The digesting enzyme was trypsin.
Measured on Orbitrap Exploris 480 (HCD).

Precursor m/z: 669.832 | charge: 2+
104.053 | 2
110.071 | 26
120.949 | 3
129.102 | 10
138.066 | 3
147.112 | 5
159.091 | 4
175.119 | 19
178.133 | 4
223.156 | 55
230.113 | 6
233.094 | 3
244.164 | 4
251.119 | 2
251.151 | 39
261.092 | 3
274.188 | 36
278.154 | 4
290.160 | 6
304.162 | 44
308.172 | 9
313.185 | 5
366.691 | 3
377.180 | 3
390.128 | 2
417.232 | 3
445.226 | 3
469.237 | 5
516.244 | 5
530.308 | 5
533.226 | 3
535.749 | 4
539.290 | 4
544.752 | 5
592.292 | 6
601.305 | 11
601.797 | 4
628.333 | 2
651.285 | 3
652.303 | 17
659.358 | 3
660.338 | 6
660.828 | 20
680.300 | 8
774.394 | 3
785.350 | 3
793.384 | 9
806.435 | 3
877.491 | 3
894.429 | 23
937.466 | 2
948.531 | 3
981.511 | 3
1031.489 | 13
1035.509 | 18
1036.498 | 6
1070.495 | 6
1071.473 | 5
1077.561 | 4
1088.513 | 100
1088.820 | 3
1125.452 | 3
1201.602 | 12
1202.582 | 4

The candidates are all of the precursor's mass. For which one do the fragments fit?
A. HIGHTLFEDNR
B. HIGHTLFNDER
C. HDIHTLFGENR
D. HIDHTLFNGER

Best fit: B

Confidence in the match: 0.99
Identified fragments: {"110.071": "immonium H", "175.119": "y1", "223.156": "a2", "251.151": "b2", "290.160": "b3-H2O", "304.162": "y2", "308.172": "b3", "445.226": "b4", "516.244": "y8 2+", "533.226": "y4", "535.749": "y9-H2O 2+", "544.752": "y9 2+", "592.292": "y10-H2O 2+", "601.305": "y10 2+", "659.358": "b6", "660.828": "prec-H2O 2+", "680.300": "y5", "793.384": "y6", "806.435": "b7", "894.429": "y7", "1031.489": "y8", "1035.509": "b9", "1070.495": "y9-H2O", "1071.473": "y9-NH3", "1088.513": "y9", "1201.602": "y10"}